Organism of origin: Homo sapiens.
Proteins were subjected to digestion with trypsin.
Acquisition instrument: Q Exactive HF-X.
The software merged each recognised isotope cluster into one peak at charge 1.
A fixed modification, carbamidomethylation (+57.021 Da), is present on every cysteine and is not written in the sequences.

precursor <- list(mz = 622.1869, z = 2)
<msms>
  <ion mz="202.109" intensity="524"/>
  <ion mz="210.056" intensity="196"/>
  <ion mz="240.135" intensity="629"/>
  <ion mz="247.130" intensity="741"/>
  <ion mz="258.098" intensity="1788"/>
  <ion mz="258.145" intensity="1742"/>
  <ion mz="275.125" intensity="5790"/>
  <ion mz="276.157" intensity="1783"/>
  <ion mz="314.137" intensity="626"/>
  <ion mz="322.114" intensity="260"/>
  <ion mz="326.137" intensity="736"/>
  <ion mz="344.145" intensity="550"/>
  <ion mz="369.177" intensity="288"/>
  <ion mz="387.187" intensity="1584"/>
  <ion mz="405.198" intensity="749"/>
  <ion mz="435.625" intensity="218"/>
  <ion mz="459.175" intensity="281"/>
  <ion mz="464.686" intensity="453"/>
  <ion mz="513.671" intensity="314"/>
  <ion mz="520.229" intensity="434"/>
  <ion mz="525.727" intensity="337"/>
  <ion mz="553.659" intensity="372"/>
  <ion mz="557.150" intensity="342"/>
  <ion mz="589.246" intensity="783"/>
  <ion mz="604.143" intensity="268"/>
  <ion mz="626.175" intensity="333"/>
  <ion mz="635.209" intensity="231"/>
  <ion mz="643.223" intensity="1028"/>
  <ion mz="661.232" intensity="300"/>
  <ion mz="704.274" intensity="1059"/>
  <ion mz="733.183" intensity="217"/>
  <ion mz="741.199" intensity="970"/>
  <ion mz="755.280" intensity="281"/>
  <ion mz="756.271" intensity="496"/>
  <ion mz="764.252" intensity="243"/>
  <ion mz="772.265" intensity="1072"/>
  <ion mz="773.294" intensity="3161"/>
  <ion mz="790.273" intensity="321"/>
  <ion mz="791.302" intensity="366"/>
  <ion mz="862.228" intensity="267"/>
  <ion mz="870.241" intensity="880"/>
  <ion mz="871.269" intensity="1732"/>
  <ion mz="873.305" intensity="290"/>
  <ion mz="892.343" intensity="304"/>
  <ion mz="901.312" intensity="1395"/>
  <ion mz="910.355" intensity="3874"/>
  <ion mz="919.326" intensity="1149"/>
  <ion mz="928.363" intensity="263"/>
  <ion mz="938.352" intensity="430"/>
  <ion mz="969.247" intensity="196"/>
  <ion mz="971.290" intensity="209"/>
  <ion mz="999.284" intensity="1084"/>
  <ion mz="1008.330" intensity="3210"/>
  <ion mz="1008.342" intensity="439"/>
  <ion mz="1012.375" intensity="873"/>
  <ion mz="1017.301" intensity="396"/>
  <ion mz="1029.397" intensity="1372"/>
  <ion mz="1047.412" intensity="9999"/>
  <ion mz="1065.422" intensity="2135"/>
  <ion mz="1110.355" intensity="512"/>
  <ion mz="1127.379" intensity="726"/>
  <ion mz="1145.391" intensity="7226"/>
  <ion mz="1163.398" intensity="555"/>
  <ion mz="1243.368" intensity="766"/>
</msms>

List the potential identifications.
* HHS(ph)DS(ph)DEEK: 99%

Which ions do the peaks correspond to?
a2 247.130 | y2-H2O 258.145 | b2 275.125 | y2 276.157 | b3-H3PO4 344.145 | y3-H2O 387.187 | y3 405.198 | b7-H3PO4^2 435.625 | b4-H3PO4 459.175 | y4 520.229 | y8^2 553.659 | b4 557.150 | y5-H3PO4 589.246 | b5-H3PO4 626.175 | y6-H3PO4 704.274 | b6-H3PO4 741.199 | b7-H3PO4 870.241 | y7-H3PO4 871.269 | y7 969.247 | b8-H3PO4 999.284 | y8-H3PO4 1008.330 | parent 1243.368

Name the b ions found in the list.
b2 and b4.